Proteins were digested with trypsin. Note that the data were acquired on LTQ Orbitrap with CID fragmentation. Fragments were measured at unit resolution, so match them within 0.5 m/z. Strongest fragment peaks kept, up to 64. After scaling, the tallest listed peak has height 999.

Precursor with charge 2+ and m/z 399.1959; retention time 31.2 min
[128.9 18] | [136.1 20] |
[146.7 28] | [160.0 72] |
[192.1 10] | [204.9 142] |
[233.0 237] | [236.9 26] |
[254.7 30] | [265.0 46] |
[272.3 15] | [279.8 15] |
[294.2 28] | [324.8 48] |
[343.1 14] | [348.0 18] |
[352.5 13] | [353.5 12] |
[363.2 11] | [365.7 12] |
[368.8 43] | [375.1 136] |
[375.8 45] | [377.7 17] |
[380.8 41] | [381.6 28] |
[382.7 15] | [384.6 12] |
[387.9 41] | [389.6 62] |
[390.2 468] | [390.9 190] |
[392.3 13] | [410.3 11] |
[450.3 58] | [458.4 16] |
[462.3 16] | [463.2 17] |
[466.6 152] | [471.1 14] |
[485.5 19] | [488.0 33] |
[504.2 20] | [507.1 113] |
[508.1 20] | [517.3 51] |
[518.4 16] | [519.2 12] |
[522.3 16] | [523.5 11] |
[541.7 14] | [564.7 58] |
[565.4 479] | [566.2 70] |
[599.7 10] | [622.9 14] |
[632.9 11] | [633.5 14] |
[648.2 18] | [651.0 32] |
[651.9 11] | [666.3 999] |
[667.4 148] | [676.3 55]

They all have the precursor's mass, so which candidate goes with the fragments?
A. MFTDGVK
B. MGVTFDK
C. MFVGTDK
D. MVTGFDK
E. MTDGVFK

The answer is E.

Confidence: very likely, 95%
Fragment annotation: 666.3 y6, 565.4 y5, 390.2 p-H2O^2+, 233.0 b2, 667.4 y6 M+1, 204.9 a2, 375.1 y3-H2O, 566.2 y5 M+1, 450.3 y4, 294.2 y2